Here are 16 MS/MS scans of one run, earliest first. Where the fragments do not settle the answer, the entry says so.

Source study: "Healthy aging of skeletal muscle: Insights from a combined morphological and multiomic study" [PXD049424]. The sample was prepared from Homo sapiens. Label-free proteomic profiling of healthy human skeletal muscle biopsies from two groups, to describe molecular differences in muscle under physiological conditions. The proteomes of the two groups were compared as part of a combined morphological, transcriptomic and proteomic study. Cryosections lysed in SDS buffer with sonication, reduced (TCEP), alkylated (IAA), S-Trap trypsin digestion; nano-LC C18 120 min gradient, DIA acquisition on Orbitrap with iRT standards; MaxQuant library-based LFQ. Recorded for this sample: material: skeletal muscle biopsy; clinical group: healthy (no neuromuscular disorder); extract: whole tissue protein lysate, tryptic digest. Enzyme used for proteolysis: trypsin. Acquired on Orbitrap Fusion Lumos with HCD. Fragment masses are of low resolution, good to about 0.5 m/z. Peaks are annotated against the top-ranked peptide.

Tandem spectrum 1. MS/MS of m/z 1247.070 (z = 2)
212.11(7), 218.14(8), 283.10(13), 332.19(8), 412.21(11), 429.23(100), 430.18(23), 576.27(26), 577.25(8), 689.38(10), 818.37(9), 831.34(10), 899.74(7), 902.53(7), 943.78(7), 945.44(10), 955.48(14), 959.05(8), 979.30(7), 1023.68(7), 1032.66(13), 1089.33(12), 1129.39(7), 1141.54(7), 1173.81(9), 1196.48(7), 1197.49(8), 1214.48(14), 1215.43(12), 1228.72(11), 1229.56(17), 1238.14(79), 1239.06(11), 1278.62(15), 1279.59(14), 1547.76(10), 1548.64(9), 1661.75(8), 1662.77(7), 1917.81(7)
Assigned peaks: 218.14 (y2); 332.19 (y3); 429.23 (y4); 576.27 (y5); 689.38 (y6); 818.37 (y7); 955.48 (y8); 1141.54 (y9); 1278.62 (y10); 1547.76 (y13); 1661.75 (y14); 899.74 (y15++); 943.78 (y16++); 979.30 (y17++); 1089.33 (y19++); 831.34 (b7); 945.44 (b8); 1214.48 (b11); 902.53 (b15++); 959.05 (b16++); 1032.66 (b17++); 412.21 (y4-NH3); 1196.48 (b11-H2O); 1197.49 (b11-NH3); 430.18 (y4 isotope); 577.25 (y5 isotope); 1215.43 (b11 isotope); 1279.59 (y10 isotope); 1548.64 (y13 isotope); 1662.77 (y14 isotope)
Match: EWGYASHNGPDHWHELFPNAK picked at isotope +1 (confidence 0.98)
Formula: C115H150N32O32
Matched intensity: 71%
Taxon: Homo sapiens

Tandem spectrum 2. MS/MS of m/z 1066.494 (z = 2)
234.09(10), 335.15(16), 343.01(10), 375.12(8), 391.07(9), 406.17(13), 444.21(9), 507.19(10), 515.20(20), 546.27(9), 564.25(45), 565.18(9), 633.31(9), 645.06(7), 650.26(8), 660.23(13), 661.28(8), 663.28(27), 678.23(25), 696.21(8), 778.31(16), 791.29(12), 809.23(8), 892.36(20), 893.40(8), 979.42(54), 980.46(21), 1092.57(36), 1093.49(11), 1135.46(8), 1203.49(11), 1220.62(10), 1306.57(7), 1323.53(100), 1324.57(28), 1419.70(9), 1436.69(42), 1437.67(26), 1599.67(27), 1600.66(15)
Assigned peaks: 234.09 (y2); 335.15 (y3); 406.17 (y4); 507.19 (y5); 564.25 (y6); 663.28 (y7); 778.31 (y8); 892.36 (y9); 979.42 (y10); 1092.57 (y11); 1220.62 (y12); 1323.53 (y13); 1436.69 (y14); 1599.67 (y15); 375.12 (b4); 696.21 (b7); 809.23 (b8); 546.27 (y6-H2O); 1203.49 (y12-NH3); 1306.57 (y13-NH3); 1419.70 (y14-NH3); 515.20 (b6-H2O); 678.23 (b7-H2O); 791.29 (b8-H2O); 1135.46 (b11-H2O); 565.18 (y6 isotope); 893.40 (y9 isotope); 980.46 (y10 isotope); 1093.49 (y11 isotope); 1324.57 (y13 isotope); 1437.67 (y14 isotope); 1600.66 (y15 isotope)
Match: ATDSGTYICQLSNDVGTATSK (confidence 0.99)
Formula: C87H142N24O36S
Matched intensity: 90%
Taxon: Homo sapiens

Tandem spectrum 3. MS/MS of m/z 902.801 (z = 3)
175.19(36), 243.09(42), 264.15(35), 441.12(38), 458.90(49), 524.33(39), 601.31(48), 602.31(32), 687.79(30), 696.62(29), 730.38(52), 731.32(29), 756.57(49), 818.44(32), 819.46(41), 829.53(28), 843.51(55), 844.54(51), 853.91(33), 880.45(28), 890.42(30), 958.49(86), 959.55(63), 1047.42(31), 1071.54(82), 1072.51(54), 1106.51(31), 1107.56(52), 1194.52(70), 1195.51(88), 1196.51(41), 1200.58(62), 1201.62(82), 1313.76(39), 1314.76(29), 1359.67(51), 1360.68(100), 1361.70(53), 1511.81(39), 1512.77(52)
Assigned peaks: 175.19 (y1); 601.31 (y5); 730.38 (y6); 843.51 (y7); 958.49 (y8); 1071.54 (y9); 1200.58 (y10); 1313.76 (y11); 1511.81 (y13); 756.57 (y13++); 458.90 (b8++); 1047.42 (b9); 524.33 (b9++); 1194.52 (b10); 687.79 (b12-H2O++); 696.62 (b12++ or b18-H2O+++); 829.53 (b7 or y14++); 731.32 (y6 isotope); 959.55 (y8 isotope); 1072.51 (y9 isotope); 1314.76 (y11 isotope)
Match: NLAHQHQSMFPTLEIDIEGQLKR picked at isotope +1 (confidence 0.98)
Formula: C118H189N35O36S
Matched intensity: 52%
Taxon: Homo sapiens

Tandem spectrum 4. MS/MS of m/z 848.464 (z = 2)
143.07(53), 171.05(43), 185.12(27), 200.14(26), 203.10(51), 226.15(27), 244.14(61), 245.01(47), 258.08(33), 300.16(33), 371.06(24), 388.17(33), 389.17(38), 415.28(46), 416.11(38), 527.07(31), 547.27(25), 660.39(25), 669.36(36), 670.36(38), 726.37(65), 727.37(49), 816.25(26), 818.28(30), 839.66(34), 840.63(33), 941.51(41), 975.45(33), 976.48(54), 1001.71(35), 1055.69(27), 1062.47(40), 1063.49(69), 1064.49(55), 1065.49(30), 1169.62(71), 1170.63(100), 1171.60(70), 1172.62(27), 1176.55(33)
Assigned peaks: 389.17 (y3); 670.36 (y6); 941.51 (y9); 1055.69 (y10); 1169.62 (y11); 171.05 (b2); 300.16 (b3); 258.08 (y2-H2O); 371.06 (y3-H2O); 1176.55 (b12-H2O); 143.07 (a2); 839.66 (precursor-H2O++)
Match: AVENINNTLGPALLQ[Deamidated]K (confidence 0.90)
Formula: C74H126N20O25
Matched intensity: 28%
Taxon: Homo sapiens

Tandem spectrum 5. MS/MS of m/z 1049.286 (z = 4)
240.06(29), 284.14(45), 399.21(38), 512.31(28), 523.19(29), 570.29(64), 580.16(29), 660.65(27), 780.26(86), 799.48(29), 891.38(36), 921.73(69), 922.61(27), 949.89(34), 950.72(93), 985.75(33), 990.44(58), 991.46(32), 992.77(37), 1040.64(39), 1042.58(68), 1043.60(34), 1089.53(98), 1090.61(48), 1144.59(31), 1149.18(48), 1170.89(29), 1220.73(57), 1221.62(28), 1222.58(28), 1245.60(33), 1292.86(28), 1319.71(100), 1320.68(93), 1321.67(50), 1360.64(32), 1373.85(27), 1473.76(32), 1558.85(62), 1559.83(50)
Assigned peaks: 570.29 (y5); 799.48 (y7); 1222.58 (y10); 1319.71 (y11); 660.65 (y11++); 1558.85 (y14); 921.73 (y17++); 985.75 (y19++); 891.38 (b7); 990.44 (b8); 1089.53 (b9); 1042.58 (y9-NH3); 1373.85 (y12-NH3); 991.46 (b8 isotope); 1043.60 (y9-NH3 isotope); 1090.61 (b9 isotope); 1320.68 (y11 isotope); 1559.83 (y14 isotope)
Match: RFVESR[Deamidated]DVVMTDTSLTEEQAGPGEPAAPYFITKPVVQK (confidence 0.40)

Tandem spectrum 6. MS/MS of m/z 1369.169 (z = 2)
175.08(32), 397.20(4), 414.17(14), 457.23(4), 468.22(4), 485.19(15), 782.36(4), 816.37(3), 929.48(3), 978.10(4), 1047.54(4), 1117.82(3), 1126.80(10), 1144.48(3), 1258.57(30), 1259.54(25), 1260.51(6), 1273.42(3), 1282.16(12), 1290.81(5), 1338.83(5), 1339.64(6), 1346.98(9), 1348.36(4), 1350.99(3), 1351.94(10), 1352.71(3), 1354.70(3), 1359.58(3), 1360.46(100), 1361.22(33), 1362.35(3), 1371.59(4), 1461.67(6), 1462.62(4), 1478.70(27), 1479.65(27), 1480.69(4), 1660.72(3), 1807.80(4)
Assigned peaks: 175.08 (y1); 782.36 (y6); 1144.48 (y9); 1258.57 (y10); 1660.72 (y14); 1807.80 (y15); 1126.80 (y19++); 1290.81 (y22++); 414.17 (b3); 485.19 (b4); 816.37 (b7); 929.48 (b8); 1478.70 (b13); 978.10 (b17++); 397.20 (b3-NH3); 468.22 (b4-NH3); 1461.67 (b13-NH3); 457.23 (a4); 1359.58 (precursor-H2O++); 1360.46 (precursor-NH3++); 1259.54 (y10 isotope); 1462.62 (b13-NH3 isotope); 1479.65 (b13 isotope)
Match: RQEAPPHIFSISDNAYQFMLTDR picked at isotope +1 (confidence 0.90)
Formula: C121H182N34O37S
Matched intensity: 74%

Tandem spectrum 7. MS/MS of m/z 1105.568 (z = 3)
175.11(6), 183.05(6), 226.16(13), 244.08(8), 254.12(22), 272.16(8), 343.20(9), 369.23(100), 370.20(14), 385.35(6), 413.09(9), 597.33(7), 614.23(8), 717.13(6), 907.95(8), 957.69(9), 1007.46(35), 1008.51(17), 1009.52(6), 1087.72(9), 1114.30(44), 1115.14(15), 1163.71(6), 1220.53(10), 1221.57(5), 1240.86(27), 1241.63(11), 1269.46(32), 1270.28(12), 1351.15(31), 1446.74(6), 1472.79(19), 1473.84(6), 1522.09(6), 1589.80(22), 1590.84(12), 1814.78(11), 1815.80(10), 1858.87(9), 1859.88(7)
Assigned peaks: 175.11 (y1); 369.23 (y3); 1007.46 (y9); 1589.80 (y15); 1814.78 (y17); 907.95 (y17++); 957.69 (y18++); 1114.30 (y21++); 1163.71 (y22++); 1240.86 (y24++); 1269.46 (y25++); 1351.15 (y26++); 614.23 (b6); 183.05 (b2-H2O); 597.33 (b6-NH3); 244.08 (a3); 343.20 (a4); 254.12 (b3-H2O or y2-H2O); 1087.72 (b22-H2O++ or b11); 370.20 (y3 isotope); 1008.51 (y9 isotope); 1590.84 (y15 isotope); 1815.80 (y17 isotope)
Match: VTAVNEYGPGVPTDVPKPVLASDPLSEPDPPR picked at isotope +1 (confidence 0.35); else VTAVN[Deamidated]EYGPGVPTDVPKPVLASDPLSEPDPPR (confidence 0.10)

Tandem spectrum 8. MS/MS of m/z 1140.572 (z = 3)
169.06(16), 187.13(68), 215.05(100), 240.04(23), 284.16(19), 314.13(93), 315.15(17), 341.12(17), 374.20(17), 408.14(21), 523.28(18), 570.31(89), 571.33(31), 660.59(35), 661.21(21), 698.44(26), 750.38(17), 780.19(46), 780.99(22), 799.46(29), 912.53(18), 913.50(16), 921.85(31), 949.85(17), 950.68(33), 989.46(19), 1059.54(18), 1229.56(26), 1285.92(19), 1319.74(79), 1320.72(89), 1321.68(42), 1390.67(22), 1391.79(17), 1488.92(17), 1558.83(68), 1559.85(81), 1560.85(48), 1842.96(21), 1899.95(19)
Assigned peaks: 374.20 (y3); 570.31 (y5); 698.44 (y6); 799.46 (y7); 912.53 (y8); 1059.54 (y9); 1319.74 (y11); 660.59 (y11++); 1390.67 (y12); 1558.83 (y14); 780.19 (y14++); 921.85 (y17++); 949.85 (y18++); 1229.56 (y23++); 1285.92 (y24++); 215.05 (b2); 314.13 (b3); 661.21 (b6); 1320.72 (y25-H2O++); 187.13 (a2); 571.33 (y5 isotope); 1391.79 (y12 isotope); 1559.85 (y14 isotope)
Match: DVVMTDTSLTEEQ[Deamidated]AGPGEPAAPYFITKPVVQK (confidence 0.20); else DVVMTDTSLTEEQAGPGEPAAPYFITKPVVQK picked at isotope +1 (confidence 0.20)

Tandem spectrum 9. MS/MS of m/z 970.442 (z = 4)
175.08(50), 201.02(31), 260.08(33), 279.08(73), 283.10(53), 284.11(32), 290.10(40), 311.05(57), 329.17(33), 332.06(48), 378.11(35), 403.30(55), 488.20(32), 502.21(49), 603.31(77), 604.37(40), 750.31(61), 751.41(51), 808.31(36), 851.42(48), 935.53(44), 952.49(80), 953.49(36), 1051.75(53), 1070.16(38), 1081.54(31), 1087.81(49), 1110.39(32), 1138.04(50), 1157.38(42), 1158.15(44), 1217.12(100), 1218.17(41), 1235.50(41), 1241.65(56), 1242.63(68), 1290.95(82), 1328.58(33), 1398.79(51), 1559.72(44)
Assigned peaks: 175.08 (y1); 290.10 (y2); 403.30 (y3); 502.21 (y4); 603.31 (y5); 750.31 (y6); 851.42 (y7); 952.49 (y8); 1081.54 (y9); 1241.65 (y10); 1328.58 (y11); 1559.72 (y14); 1051.75 (y19++); 311.05 (b2); 1235.50 (b11); 1110.39 (b19++); 1398.79 (b25++); 283.10 (a2); 604.37 (y5 isotope); 953.49 (y8 isotope)
Match: FYSAELHDSGQYTFEISNEVGSSSC[Carbamidomethyl]ETTFTVLDR picked at isotope +2 (confidence 0.90); else FYSAELHDSGQYTFEISN[Deamidated]EVGSSSC[Carbamidomethyl]ETTFTVLDR picked at isotope +1 (confidence 0.10)
Formula: C168H246N42O62S
Matched intensity: 51%
Taxon: Homo sapiens

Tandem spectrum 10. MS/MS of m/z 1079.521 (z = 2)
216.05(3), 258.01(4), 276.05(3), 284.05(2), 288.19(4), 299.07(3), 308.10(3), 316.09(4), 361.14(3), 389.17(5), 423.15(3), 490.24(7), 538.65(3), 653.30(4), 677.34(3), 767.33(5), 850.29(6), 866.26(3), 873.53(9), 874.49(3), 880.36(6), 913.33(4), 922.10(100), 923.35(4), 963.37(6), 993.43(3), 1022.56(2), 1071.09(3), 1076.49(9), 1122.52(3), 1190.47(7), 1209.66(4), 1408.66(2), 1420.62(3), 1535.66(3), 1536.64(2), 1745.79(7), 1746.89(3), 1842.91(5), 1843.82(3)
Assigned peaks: 276.05 (y2); 389.17 (y3); 490.24 (y4); 653.30 (y5); 767.33 (y6); 880.36 (y7); 993.43 (y8); 1122.52 (y9); 1209.66 (y10); 1420.62 (y13); 1535.66 (y14); 1745.79 (y16); 873.53 (y16++); 1842.91 (y17); 922.10 (y17++); 316.09 (b2); 258.01 (y2-H2O); 299.07 (b2-NH3); 288.19 (a2); 1536.64 (y14 isotope); 1746.89 (y16 isotope); 1843.82 (y17 isotope)
Match: WEPPLDD[Dehydrated]GGSEIINYTLEK (confidence 0.65); else WEPPLD[Dehydrated]DGGSEIINYTLEK (confidence 0.15)
Taxon: Homo sapiens

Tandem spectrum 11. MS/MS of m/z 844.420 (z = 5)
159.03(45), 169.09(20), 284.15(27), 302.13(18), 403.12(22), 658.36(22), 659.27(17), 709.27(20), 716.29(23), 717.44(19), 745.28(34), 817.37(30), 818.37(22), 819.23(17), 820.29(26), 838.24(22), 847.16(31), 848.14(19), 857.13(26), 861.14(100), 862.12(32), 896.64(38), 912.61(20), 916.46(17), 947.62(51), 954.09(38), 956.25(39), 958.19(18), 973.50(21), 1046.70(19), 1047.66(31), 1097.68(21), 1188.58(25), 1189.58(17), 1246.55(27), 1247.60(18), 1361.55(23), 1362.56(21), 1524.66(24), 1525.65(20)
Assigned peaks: 659.27 (y5); 716.29 (y6); 817.37 (y7); 916.46 (y8); 1246.55 (y12); 1361.55 (y13); 1524.66 (y14); 861.14 (y16++); 896.64 (y17++); 954.09 (y18++); 1097.68 (y20++); 847.16 (b17++); 912.61 (b18++); 956.25 (b19++); 1188.58 (y22-H2O++); 159.03 (imm W); 1247.60 (y12 isotope); 1362.56 (y13 isotope); 1525.65 (y14 isotope)
Match: IPGPPGKPVIYNVTSDGMSLTWDAPVYDGGSEVTGFHVEK picked at isotope +1 (confidence 0.90)
Formula: C191H286N46O60S
Matched intensity: 53%
Taxon: Homo sapiens

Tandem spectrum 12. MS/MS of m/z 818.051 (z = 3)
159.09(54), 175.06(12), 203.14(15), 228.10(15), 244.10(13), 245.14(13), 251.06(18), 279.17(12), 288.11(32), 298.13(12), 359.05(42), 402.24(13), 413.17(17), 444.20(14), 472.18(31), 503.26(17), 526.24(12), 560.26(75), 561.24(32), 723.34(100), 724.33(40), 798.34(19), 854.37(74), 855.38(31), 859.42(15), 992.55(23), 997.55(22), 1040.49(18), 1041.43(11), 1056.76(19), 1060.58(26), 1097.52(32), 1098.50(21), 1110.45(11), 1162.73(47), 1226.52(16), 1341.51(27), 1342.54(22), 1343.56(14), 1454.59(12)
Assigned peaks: 175.06 (y1); 402.24 (y3); 503.26 (y4); 560.26 (y5); 723.34 (y6); 854.37 (y7); 1040.49 (y8); 1097.52 (y9); 1226.52 (y10); 1341.51 (y11); 1454.59 (y12); 288.11 (b3); 359.05 (b4); 472.18 (b5); 798.34 (b8); 997.55 (b10); 1110.45 (b11); 444.20 (a5); 159.09 (imm W); 561.24 (y5 isotope); 724.33 (y6 isotope); 855.38 (y7 isotope); 1041.43 (y8 isotope); 1098.50 (y9 isotope); 1342.54 (y11 isotope)
Match: DGDAIINVQAIDEGWMYGTVQR picked at isotope +1 (confidence 0.70); else DGDAIINVQ[Deamidated]AIDEGWMYGTVQR (confidence 0.15)

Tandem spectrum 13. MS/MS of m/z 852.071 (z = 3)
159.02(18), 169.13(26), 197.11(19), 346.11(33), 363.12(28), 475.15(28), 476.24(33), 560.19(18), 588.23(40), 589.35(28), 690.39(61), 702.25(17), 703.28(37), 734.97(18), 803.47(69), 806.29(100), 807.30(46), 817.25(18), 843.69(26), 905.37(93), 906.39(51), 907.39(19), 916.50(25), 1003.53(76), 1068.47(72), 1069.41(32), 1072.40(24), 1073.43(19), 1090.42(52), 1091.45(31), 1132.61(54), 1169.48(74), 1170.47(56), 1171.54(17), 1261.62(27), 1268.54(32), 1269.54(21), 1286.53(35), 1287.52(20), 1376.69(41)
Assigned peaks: 346.11 (y3); 475.15 (y4); 588.23 (y5); 703.28 (y6); 806.29 (y7); 905.37 (y8); 1068.47 (y9); 1169.48 (y10); 1268.54 (y11); 702.25 (b6); 817.25 (b7); 1003.53 (b8); 1090.42 (b9); 1286.53 (b11); 169.13 (b3-H2O++); 1072.40 (b9-H2O); 734.97 (b13-H2O++); 159.02 (imm W); 807.30 (y7 isotope); 906.39 (y8 isotope); 1069.41 (y9 isotope); 1091.45 (b9 isotope); 1170.47 (y10 isotope); 1269.54 (y11 isotope); 1287.52 (b11 isotope)
Match: KEPEAFDWSPVVTYVCDLEGNR (confidence 0.99)
Formula: C114H168N28O37S
Matched intensity: 68%
Taxon: Homo sapiens

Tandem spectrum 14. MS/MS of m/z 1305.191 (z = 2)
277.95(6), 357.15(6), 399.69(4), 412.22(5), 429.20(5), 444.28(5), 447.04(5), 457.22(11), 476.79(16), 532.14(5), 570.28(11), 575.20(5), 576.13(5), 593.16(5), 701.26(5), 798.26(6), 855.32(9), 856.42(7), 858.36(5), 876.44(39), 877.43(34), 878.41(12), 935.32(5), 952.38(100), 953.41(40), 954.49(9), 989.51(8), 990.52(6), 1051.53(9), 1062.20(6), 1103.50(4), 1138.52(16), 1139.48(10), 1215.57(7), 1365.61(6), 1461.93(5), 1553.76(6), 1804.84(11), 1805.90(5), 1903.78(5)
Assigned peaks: 357.15 (y3); 444.28 (y4); 876.44 (y8); 989.51 (y9); 1215.57 (y11); 952.38 (y17++); 593.16 (b5); 858.36 (y8-H2O); 412.22 (b4-H2O); 575.20 (b5-H2O); 1365.61 (a12); 1138.52 (y20-H2O++ or y20-NH3++)
Match: ESVNYLVSQQNMLLIPTSFSPLK picked at isotope +1 (confidence 0.40); else ESVNYLVSQQN[Deamidated]MLLIPTSFSPLK (confidence 0.30); else ESVNYLVSQQ[Deamidated]NMLLIPTSFSPLK (confidence 0.10); else ESVNYLVSQ[Deamidated]QNMLLIPTSFSPLK (confidence 0.10)
Taxon: Homo sapiens

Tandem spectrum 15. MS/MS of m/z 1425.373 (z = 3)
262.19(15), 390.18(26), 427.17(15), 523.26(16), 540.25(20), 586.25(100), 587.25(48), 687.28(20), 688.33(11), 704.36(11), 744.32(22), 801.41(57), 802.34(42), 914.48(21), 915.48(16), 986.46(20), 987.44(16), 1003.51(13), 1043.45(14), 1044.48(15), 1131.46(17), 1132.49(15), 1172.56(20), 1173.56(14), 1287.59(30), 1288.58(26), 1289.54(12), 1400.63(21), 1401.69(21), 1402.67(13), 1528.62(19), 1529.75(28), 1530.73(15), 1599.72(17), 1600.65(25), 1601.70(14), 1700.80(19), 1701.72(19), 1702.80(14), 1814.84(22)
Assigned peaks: 262.19 (y2); 390.18 (y3); 586.25 (y5); 687.28 (y6); 744.32 (y7); 801.41 (y8); 914.48 (y9); 1043.45 (y10); 1172.56 (y11); 1287.59 (y12); 1400.63 (y13); 1528.62 (y14); 1599.72 (y15); 1700.80 (y16); 427.17 (b4); 540.25 (b5); 1003.51 (b8); 1131.46 (b9); 523.26 (b5-NH3); 986.46 (b8-NH3); 587.25 (y5 isotope); 688.33 (y6 isotope); 915.48 (y9 isotope); 1132.49 (b9 isotope); 1173.56 (y11 isotope); 1288.58 (y12 isotope); 1401.69 (y13 isotope); 1701.72 (y16 isotope)
Match: QGQIIYNWQGAQSTQDEVAASAILTAQLDEELGGTPVQSR picked at isotope +1 (confidence 0.40); else QGQIIYNWQGAQSTQDEVAASAILTAQ[Deamidated]LDEELGGTPVQSR (confidence 0.25)

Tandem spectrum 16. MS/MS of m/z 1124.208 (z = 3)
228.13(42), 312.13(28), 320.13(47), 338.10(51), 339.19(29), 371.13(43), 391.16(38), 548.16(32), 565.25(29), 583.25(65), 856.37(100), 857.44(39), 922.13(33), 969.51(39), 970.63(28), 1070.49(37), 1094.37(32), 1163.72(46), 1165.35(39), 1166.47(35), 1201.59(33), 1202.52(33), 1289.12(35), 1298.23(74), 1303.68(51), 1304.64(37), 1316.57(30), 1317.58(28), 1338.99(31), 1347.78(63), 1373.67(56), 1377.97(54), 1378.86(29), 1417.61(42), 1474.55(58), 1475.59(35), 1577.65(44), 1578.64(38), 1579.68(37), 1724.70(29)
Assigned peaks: 1094.37 (y10); 1165.35 (y11); 565.25 (y15+++); 1202.52 (b10); 371.13 (b3-H2O); 1166.47 (y11 isotope)
Match: EMQEVETNLQEVVFDYLHATAYQNTALGR picked at isotope +1 (confidence 0.35)